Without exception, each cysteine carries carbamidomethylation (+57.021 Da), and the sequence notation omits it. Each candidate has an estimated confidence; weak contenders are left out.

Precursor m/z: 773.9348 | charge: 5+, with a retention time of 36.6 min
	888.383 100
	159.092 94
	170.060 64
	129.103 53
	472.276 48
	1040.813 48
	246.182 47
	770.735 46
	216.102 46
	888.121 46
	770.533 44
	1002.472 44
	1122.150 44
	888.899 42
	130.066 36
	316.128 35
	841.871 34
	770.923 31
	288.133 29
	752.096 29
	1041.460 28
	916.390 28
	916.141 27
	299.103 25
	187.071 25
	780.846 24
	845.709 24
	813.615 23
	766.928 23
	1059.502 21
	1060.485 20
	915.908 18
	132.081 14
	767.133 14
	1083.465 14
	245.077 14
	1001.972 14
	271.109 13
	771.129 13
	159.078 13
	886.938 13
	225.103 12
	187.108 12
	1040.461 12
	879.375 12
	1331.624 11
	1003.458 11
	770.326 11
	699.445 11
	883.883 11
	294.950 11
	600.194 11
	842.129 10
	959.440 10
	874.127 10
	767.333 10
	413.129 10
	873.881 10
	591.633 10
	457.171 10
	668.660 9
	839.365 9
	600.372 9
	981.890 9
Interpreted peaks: y2 +VK (246.182) | y4 +PE (472.276) | y5 +K (600.372) | y6 +V (699.445) | y15++ (886.938) | y15+++ (591.633) | y17++ +DD (1001.972) | y18++ +D (1059.502) | y26+++ (1040.461) | y27+++ +E (1083.465) | b2 +WE (316.128) | y1-H2O (129.103) | a2 (288.133) | parent-NH3^5 (770.326) | W immonium (159.092) | parent-NH3^5 isotope (770.533) | parent-NH3^5 2nd isotope (770.735) | y17++ isotope (1002.472)
Rank 1: WEGEDEDEDVKDNWDDDDDEKKEEAEVKPEVK isolated at M+1
Chance of being right: 65%
Alternative assignments: WEGEDEDEDVKDN(deam)WDDDDDEKKEEAEVKPEVK [25%]
Either deamidation, or the instrument picked a heavier isotope.

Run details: Sample origin: Homo sapiens. The proteins underwent trypsin digestion. Fragmentation used: HCD.